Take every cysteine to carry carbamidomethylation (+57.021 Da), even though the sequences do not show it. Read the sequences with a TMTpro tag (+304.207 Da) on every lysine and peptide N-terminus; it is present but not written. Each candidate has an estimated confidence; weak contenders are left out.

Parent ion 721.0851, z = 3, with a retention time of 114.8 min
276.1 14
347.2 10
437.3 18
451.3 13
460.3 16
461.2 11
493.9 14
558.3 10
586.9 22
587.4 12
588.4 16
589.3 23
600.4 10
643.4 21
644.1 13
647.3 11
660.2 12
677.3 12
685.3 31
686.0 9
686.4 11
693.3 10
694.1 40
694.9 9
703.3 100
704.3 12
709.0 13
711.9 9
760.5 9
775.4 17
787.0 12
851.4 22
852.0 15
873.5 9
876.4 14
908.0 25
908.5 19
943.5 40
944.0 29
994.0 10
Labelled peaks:
| m/z | ion |
|---|---|
| 276.1 | y2 |
| 347.2 | y3 |
| 460.3 | y4 |
| 589.3 | y5 |
| 660.2 | y6 |
| 775.4 | y7 |
| 876.4 | y8 |
| 588.4 | y11(2+) |
| 647.3 | b4 |
| 760.5 | b5 |
| 873.5 | b6 |
| 586.9 | b9(2+) |
| 694.1 | b11(2+) |
| 787.0 | b13(2+) |
| 851.4 | b14(2+) |
| 908.0 | b15(2+) |
| 943.5 | b16(2+) |
| 994.0 | b17(2+) |
| 643.4 | b10(2+) or y6-NH3 |
Best candidate: AIASLLIEGLTDAEIATR, probability 99%
Monoisotopic mass: 2160.2326 Da | Precursor error: +0.4 ppm | Backbone bonds with an ion: 13 of 17 | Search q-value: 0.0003 | Taxon: Streptomyces formicae | Precursor neutral mass: 2160.233 Da

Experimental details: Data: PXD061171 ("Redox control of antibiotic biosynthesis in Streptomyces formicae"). The biological material was derived from Streptomyces formicae. Conditions of this sample: material: whole-cell biomass; medium: SFM agar; time: 5 days growth. Digestion was done with trypsin. Which instrument and fragmentation? Orbitrap Eclipse and CID. Low-resolution MS/MS; allow 0.5 m/z on fragment masses.